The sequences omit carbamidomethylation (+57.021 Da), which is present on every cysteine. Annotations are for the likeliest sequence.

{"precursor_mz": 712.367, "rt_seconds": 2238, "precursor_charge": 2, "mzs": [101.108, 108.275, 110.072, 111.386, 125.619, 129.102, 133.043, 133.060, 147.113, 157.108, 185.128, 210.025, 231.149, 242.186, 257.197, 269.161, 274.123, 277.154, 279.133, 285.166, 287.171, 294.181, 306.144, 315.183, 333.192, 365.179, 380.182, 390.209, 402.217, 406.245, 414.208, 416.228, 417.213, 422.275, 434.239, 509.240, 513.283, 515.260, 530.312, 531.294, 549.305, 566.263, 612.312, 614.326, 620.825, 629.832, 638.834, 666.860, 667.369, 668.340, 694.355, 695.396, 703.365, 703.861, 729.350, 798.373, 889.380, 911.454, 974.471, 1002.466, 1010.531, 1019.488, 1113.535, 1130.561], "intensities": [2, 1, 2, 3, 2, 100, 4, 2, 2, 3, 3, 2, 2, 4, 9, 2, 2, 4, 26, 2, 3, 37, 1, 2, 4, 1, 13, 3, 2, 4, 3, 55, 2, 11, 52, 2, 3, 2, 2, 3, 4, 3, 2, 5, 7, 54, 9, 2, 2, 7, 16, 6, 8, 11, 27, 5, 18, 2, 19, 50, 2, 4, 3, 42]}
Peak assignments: b10²⁺ = 629.83; b8 = 1002.47; b9 = 1130.56; y2 = 294.18; b6 = 729.35; a8 = 974.47; b7 = 889.38; precursor-NH3²⁺ = 703.86; y3 = 422.28; internal KK = 257.20; precursor-H2O²⁺ = 703.37; b10-H2O²⁺ = 620.83; y5 = 695.40; b5 = 614.33; internal LK = 242.19; y2-NH3 = 277.15; imm C(cam) = 133.04; b9-NH3 = 1113.54; b3 = 414.21; b4 = 515.26; internal CL = 274.12; imm K = 101.11; internal CLKK = 530.31; y8 = 1010.53; b2 = 285.17; internal CLK = 402.22; b6²⁺ = 365.18
Top candidate: RQETVDCLKKF - very likely
Mods: only the fixed ones
Molecular formula: C61H102N18O19S
Matched intensity: 49%
Bonds covered: 9 of 10
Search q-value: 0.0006
Neutral mass: 1422.719 Da
Order not fixed by the main ion series: R1-Q2

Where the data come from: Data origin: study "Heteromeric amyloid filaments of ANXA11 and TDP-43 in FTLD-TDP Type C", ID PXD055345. Origin (species): Homo sapiens. Conditions of this sample: material: prefrontal cortex, sarkosyl-insoluble filament extract; clinical group: FTLD-TDP type C; extract: sarkosyl-insoluble, chymotrypsin digest; fraction: 3. Peptides were produced with chymotrypsin as the protease. Instrument: Q Exactive Plus (fragmentation by HCD).